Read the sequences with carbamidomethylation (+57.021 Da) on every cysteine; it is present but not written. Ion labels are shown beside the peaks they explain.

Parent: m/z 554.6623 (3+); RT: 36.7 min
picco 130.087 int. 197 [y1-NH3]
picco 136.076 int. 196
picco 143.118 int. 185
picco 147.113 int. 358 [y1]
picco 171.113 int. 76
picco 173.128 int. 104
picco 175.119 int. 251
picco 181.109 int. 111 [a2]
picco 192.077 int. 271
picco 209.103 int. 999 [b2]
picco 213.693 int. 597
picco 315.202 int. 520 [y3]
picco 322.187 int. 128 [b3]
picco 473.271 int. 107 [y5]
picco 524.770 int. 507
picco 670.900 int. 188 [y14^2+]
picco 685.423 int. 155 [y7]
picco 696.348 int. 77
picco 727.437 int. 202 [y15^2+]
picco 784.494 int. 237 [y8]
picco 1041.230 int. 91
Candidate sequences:
- AHIDGGAKKVVISAPAK (0.90)
Modifications: none
Error: +1.6 ppm
Intensity explained: 58%
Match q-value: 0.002
Residues whose order the peaks leave open: A1-H2, D4-K9, V11-I12, S13-A14, P15-A16

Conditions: Proteolysis was carried out with trypsin. Acquisition was done on Q Exactive.